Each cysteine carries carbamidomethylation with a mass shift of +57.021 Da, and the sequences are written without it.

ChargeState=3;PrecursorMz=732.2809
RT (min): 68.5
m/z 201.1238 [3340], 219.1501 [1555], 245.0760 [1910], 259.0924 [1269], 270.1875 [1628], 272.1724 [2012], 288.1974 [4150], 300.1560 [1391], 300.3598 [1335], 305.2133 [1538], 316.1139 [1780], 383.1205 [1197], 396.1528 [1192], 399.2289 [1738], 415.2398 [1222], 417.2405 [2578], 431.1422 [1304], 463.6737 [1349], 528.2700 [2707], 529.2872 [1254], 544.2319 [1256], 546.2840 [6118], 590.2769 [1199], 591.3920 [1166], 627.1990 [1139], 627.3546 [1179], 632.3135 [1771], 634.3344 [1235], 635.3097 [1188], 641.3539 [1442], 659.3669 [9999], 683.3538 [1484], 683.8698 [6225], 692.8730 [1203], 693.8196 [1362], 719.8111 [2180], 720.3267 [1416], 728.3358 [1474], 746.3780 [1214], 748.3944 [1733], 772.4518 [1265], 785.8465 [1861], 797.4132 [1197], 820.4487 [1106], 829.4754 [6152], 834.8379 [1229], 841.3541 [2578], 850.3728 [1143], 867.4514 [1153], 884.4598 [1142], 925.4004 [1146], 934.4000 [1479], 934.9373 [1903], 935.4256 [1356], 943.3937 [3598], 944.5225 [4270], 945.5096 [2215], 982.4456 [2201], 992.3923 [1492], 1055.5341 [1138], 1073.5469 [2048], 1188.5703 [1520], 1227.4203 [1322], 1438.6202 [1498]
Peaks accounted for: 288.1974 y2 +HK[+4.0251]; 417.2405 y3 +E; 546.2840 y4 +E; 659.3669 y5 +L; 772.4518 y6 +L; 829.4754 y7 +G; 415.2398 y7++; 1073.5469 y9 +ED; 1188.5703 y10 +D; 300.1560 b3 +IGE; 544.2319 b5 +ED; 270.1875 y2-H2O; 399.2289 y3-H2O; 528.2700 y4-H2O; 641.3539 y5-H2O; 1055.5341 y9-H2O; 693.8196 y12-H3PO4++; 834.8379 y14-H3PO4++; 992.3923 y17-H3PO4++; 316.1139 int GEE; 396.1528 int EEH; 431.1422 int GEED
Sequence: IGEEDS[+79.9663]T[+79.9663]DDEDGLLEEHK[+4.0251], 99%
Mods: phosphorylation on S6, phosphorylation on T7 and a SILAC label on K18 | Error: +1.4 ppm | Intensity explained: 43% | Bond coverage: 10 of 17 | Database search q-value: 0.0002 | Protein match: SMC5-SMC6 complex localization factor protein 2 (SLF2, Q8IX21) | Residues: 705-722 | Organism: Homo sapiens | Observed mass: 2193.821 Da

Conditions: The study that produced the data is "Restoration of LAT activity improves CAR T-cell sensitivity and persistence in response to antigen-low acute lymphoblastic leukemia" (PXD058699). The sample derives from Homo sapiens. Conditions of this sample: strain: Jurkat (CD22BBz CAR clone) co-incubated with NALM6; material: cells; time: 15 min co-incubation; extract: phosphopeptides (TiO2 and Fe-NTA enrichment); fraction: high pH fraction 6. The peptides result from digestion with trypsin. Spectra were acquired by HCD fragmentation; the instrument was Q Exactive HF-X.